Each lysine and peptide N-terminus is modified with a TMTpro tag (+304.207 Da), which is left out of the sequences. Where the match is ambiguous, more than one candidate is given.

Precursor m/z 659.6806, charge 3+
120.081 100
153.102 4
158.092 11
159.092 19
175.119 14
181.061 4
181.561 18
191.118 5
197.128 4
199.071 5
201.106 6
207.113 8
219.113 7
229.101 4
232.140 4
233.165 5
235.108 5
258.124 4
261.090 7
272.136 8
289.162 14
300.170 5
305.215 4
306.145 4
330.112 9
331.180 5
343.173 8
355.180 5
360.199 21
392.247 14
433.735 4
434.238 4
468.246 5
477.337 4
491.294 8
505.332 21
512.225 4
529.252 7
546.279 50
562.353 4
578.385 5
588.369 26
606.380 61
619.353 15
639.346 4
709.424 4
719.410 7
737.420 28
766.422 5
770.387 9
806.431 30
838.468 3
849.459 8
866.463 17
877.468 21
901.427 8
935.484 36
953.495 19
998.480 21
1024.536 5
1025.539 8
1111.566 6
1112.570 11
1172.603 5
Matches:
- SLTMESFAFLWAGGR, 99%
Calculated monoisotopic mass: 1976.0151 Da; Protein match: Heterogeneous nuclear ribonucleoprotein U (HNRNPU, Q00839); Protein positions: 310-324; Species: Homo sapiens; Neutral mass: 1976.020 Da; Termini: one end was not made by the enzyme; Order not shown by the fragments: F9-L10
Peaks accounted for:
120.081 100 F immonium
153.102 4 ?
158.092 11 y1-NH3
159.092 19 W immonium
175.119 14 y1
181.061 4 ?
181.561 18 ?
191.118 5 internal-FA-CO
197.128 4 ?
199.071 5 ?
201.106 6 ?
207.113 8 internal-SF-CO
219.113 7 internal-FA
229.101 4 ?
232.140 4 y2
233.165 5 ?
235.108 5 internal-SF
258.124 4 internal-WA
261.090 7 internal-ME
272.136 8 y3-NH3
289.162 14 y3
300.170 5 internal-LW
305.215 4 cleaved tag
306.145 4 internal-SFA
330.112 9 ?
331.180 5 ?
343.173 8 y4-NH3
355.180 5 ?
360.199 21 y4
392.247 14 b1
433.735 4 ?
434.238 4 ?
468.246 5 ?
477.337 4 a2
491.294 8 ?
505.332 21 b2
512.225 4 ?
529.252 7 y5-NH3
546.279 50 y5
562.353 4 ?
578.385 5 a3
588.369 26 b3-H2O
606.380 61 b3
619.353 15 ?
639.346 4 ?
709.424 4 a4
719.410 7 b4-H2O
737.420 28 b4
766.422 5 ?
770.387 9 ?
806.431 30 y7
838.468 3 a5
849.459 8 ?
866.463 17 b5
877.468 21 y8
901.427 8 ?
935.484 36 b6-H2O
953.495 19 b6
998.480 21 ?
1024.536 5 y9
1025.539 8 ?
1111.566 6 y10
1112.570 11 ?
1172.603 5 ?

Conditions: The sample is from Homo sapiens. Sample conditions: strain: HEK293T; material: cell lysate; extract: DBIA-labelled cysteine peptides, streptavidin enrichment. Proteins were cut into peptides with trypsin. Instrument: Orbitrap Eclipse; fragmentation: HCD.